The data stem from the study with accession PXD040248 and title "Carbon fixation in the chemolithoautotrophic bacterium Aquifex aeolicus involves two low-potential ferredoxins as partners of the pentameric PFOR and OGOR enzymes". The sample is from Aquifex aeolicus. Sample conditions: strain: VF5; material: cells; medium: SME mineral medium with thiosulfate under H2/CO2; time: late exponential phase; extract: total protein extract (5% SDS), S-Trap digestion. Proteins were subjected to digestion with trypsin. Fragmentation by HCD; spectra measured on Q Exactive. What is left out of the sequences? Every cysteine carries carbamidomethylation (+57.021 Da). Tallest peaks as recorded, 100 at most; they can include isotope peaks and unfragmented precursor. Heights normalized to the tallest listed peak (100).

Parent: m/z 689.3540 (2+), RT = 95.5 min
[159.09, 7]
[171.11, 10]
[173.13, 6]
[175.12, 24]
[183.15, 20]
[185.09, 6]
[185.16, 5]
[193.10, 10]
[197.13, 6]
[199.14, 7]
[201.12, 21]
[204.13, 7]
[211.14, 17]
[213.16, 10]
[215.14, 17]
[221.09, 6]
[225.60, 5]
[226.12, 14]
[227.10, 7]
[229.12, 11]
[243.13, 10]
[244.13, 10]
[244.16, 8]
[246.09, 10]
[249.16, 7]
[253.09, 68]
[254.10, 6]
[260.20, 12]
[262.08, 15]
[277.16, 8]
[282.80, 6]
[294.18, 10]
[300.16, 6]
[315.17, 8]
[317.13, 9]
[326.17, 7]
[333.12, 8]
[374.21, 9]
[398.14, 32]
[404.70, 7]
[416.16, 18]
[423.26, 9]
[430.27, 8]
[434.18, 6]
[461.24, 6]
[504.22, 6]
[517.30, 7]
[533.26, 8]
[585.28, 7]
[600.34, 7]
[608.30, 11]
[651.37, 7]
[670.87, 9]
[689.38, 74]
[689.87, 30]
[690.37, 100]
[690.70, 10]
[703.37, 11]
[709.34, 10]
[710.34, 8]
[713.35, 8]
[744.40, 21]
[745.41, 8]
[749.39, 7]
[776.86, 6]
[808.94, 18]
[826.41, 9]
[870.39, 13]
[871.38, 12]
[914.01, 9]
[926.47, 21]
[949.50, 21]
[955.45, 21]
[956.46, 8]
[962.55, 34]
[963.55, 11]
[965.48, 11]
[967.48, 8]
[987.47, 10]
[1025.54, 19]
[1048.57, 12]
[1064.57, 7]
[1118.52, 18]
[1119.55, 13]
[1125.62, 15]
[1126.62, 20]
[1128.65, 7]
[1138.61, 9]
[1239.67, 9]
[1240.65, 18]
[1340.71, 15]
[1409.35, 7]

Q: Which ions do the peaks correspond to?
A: 260.20 (y2 +LK); 423.26 (y3 +Y); 651.37 (y5 +VE); 962.55 (y8 +PLT); 1125.62 (y9 +Y); 1240.65 (y10 +D); 253.09 (b2 +HD); 416.16 (b3 +Y); 826.41 (b7); 955.45 (b8 +E); 1118.52 (b9 +Y); 398.14 (b3-H2O); 709.34 (b6-H2O); 404.70 (b7-H2O(2+)); 374.21 (internal YPL); 703.37 (internal PLTVEY); 254.10 (b2 M+1); 710.34 (b6-H2O M+1); 956.46 (b8 M+1); 963.55 (y8 M+1); 1126.62 (y9 M+1)

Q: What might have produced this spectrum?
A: HDYPLTVEYLK
Est. probability: 0.99
Next best: none close

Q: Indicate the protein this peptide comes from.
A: Periplasmic serine protease (aq_814, O66996), residues 229 to 239.

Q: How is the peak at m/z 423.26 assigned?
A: m/z 423.26 = y3; the last 3 residues (YLK), charge 1+.

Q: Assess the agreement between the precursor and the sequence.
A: The calculated m/z comes out at 689.3561, for an error of -3.0 ppm.